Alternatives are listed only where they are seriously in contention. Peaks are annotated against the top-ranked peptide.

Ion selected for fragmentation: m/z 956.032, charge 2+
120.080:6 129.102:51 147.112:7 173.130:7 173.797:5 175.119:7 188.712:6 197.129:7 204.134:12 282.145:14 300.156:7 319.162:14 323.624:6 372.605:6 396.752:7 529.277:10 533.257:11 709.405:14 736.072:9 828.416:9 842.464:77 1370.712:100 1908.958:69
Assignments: 147.112 y1; 204.134 y2; 319.162 y3; 533.257 y5; 1370.712 y13; 842.464 b8; 129.102 y1-H2O; 197.129 int VP; 282.145 int PTT-H2O; 300.156 int PTT; 529.277 int PFGQV; 120.080 immonium F
Likeliest peptide: IKPTTPFGQVPVLDVDGK
Assignment confidence: 90%
Chemical formula: C88H143N21O26
Theoretical neutral mass: 1910.0513 Da
Cleavages seen: 6 of 17
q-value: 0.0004
Source protein: glutathione transferase (LOC552283, A0A7M7L0F8)
Observed mass: 1910.049 Da

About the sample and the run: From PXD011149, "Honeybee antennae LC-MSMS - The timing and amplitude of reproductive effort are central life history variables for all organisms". Derived from Apis mellifera. The study asks why honey bees selected for royal jelly production raise far more queens, focusing on sensory differences in nurse bees. Antennal proteomes of nurse bees from unselected Italian bees and royal jelly bees (3 colonies each) were compared by label-free quantification. Nurse bee antennae homogenized in liquid nitrogen, urea/thiourea/CHAPS lysis, trypsin digestion, high pH reversed-phase fractionation into 7 fractions; nano-LC-MS/MS on Q Exactive HF with EASY-nLC 1200; label-free quantification in PEAKS. enzyme=trypsin.